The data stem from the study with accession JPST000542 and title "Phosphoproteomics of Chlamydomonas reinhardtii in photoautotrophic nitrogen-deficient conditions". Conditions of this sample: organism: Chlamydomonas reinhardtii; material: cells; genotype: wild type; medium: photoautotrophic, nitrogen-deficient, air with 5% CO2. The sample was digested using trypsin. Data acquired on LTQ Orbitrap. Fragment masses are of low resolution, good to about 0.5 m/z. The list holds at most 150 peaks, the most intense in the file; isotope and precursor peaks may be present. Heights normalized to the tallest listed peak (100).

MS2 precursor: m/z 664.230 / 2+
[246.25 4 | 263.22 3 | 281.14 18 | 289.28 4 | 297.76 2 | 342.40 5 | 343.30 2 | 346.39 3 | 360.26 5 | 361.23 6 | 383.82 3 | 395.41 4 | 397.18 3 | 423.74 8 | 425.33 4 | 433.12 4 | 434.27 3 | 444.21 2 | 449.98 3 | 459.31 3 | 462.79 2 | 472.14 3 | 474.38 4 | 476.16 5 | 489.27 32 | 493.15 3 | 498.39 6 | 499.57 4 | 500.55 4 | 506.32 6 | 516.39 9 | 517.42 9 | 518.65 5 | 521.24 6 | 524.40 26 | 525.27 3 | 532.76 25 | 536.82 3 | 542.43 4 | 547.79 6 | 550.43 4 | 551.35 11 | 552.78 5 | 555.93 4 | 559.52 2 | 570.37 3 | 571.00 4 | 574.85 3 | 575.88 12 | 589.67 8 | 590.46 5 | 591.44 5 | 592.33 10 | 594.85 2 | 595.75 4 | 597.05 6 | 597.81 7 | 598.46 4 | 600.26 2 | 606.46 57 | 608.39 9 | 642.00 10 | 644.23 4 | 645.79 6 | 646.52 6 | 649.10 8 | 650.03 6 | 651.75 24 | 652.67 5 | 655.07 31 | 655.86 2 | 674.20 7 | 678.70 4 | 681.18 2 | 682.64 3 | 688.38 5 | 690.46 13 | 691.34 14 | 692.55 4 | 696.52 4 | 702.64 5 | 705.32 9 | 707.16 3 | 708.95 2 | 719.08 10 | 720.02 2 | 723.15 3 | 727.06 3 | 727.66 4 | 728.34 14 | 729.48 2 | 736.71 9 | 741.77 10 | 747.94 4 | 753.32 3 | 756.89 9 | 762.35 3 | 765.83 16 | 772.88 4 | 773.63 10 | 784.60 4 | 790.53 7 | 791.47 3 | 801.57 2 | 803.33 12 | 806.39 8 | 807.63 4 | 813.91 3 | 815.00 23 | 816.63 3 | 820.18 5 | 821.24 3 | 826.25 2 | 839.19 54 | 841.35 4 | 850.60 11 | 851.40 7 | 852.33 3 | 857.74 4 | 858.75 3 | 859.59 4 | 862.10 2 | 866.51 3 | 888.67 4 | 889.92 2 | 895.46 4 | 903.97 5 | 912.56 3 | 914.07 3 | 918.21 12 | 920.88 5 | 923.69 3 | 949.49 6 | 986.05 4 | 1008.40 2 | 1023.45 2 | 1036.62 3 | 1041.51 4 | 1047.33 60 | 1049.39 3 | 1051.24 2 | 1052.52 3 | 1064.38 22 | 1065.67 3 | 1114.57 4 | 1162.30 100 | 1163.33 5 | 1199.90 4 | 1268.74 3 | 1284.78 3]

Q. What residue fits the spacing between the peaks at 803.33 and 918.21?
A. Gap: 114.88 | Match: aspartate (D) | Residue mass: 115.03

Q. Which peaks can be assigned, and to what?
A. {"281.14": "y2 +DF", "839.19": "y6", "489.27": "b4", "803.33": "b6 +S(ph)M(ox)", "918.21": "b7 +D", "1047.33": "b8 +E", "1162.30": "b9 +D", "472.14": "b4-NH3", "705.32": "b6-H3PO4", "1064.38": "b9-H3PO4", "655.07": "parent-H2O++", "1163.33": "b9 isotope"}

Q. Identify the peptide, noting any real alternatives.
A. VQNFS(ph)M(ox)DEDF
Match confidence: confident, 99%